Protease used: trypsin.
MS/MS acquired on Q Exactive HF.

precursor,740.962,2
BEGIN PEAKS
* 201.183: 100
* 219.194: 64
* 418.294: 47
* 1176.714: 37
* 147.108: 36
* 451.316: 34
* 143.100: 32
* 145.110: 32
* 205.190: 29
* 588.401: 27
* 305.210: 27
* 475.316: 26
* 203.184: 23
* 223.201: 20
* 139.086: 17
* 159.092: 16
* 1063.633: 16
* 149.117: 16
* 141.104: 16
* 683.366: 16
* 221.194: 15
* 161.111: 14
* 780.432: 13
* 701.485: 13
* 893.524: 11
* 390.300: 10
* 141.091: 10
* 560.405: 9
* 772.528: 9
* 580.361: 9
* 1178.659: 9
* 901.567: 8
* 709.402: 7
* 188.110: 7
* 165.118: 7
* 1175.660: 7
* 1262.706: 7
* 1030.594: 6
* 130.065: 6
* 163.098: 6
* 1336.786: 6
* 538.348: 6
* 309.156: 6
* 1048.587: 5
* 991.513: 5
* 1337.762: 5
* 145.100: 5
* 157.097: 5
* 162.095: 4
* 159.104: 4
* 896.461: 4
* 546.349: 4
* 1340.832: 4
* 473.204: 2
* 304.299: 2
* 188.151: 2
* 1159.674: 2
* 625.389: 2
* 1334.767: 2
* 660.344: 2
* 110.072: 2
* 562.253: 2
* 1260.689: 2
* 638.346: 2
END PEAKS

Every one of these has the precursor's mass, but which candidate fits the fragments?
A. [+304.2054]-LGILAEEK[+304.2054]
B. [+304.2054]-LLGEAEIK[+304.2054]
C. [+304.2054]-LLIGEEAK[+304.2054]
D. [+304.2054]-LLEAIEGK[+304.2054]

[+304.2054]-LGILAEEK[+304.2054], labeled A.

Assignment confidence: 99%
Peak labels: b1 (418.29), y1 (451.32), b3 (588.40), cleaved tag (305.21), b2 (475.32), y7 (1063.63), y4 (780.43), b4 (701.49), y5 (893.52), a1 (390.30), a3 (560.41), b5 (772.53), y2 (580.36), b6 (901.57), y3 (709.40), b7 (1030.59)